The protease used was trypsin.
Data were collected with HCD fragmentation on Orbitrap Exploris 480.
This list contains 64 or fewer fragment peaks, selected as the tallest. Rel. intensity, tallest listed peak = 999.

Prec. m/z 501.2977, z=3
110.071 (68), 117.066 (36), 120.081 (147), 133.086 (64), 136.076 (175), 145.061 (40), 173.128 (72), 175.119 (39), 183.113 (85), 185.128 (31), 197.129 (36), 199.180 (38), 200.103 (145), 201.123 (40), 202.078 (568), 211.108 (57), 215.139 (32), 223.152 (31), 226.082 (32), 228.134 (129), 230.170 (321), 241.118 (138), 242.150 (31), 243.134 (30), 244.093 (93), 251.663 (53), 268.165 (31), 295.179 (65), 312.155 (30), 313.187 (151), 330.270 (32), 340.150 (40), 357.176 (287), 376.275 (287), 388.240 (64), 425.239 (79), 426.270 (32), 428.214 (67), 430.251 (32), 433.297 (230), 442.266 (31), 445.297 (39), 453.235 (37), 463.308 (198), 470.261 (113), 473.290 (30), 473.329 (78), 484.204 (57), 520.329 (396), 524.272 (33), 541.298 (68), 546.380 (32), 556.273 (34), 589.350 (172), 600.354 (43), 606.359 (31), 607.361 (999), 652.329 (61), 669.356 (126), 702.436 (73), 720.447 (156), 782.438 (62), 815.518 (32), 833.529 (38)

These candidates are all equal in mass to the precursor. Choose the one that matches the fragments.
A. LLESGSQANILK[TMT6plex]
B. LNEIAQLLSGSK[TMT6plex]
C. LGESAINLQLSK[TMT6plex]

Best fit: B
Ion types: b and y; matched: 1 for A, 12 for B and 2 for C.

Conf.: 0.99
What each peak is: 376.275: y(1), 463.308: y(2), 520.329: y(3), 607.361: y(4), 720.447: y(5), 833.529: y(6), 228.134: b(2), 357.176: b(3), 470.261: b(4), 541.298: b(5), 669.356: b(6), 782.438: b(7), 445.297: y(2)-H2O, 223.152: y(2)-H2O^2, 251.663: y(3)-H2O^2, 589.350: y(4)-H2O, 295.179: y(4)-H2O^2, 702.436: y(5)-H2O, 815.518: y(6)-H2O, 211.108: b(2)-NH3, 340.150: b(3)-NH3, 453.235: b(4)-NH3, 524.272: b(5)-NH3, 652.329: b(6)-NH3, 442.266: a(4), 117.066: internal-SG-CO, 145.061: internal-SG, 173.128: internal-LS-CO, 183.113: internal-LS-H2O, 185.128: internal-IA, 200.103: internal-AQ, 201.123: internal-LS, 215.139: internal-EI-CO, 226.082: internal-NE-H2O, 242.150: internal-QL, 243.134: internal-EI, 244.093: internal-NE, 313.187: internal-IAQ, 426.270: internal-IAQL, 428.214: internal-NEIA, 230.170: cleaved tag